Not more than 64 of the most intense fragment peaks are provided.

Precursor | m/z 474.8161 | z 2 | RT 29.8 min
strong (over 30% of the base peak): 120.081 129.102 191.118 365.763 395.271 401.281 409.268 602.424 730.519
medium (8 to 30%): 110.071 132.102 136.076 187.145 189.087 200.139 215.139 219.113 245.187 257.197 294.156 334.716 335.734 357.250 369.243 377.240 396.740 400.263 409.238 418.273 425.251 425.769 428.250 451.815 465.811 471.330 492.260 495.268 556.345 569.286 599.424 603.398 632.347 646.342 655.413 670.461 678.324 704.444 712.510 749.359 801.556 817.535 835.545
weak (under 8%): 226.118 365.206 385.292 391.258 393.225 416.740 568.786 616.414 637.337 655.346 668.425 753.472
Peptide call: FAKKKTLL
Match confidence: firm
Modified residues: none
Calculated monoisotopic mass: 947.6168 Da
Mass error: +0.9 ppm
Matched intensity: 54%
From protein: Nuclear pore complex protein Nup133 (NUP133, Q8WUM0)
Protein's organism: Homo sapiens
Observed mass: 947.618 Da
Identified fragments:
mz,ion
120.081,immonium F
132.102,y1
187.145,internal TL-CO
191.118,a2
200.139,internal AK
215.139,internal TL
219.113,b2
245.187,y2
257.197,internal KK
357.250,y6-NH3++
365.763,y6++
385.292,internal KKK
400.263,b7-H2O++
401.281,y7++
409.268,b7++
465.811,precursor-H2O++
471.330,internal KKTL
602.424,y5
603.398,b5
704.444,b6
712.510,y6-H2O
730.519,y6
801.556,y7
817.535,b7
Another precursor seems to contribute: VGHVKPQAL [z=2] - b3 294.156, b4 393.225, y4 428.250, y5 556.345, y6 655.413

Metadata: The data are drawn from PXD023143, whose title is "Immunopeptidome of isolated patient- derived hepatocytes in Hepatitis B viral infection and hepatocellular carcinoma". Sample species: Homo sapiens. Sample conditions: extract: HLA-I bound peptides (immunoprecipitation). Peptides analyzed as is, no protease digest. Fragmentation was carried out by HCD, with Orbitrap Fusion Lumos as the instrument.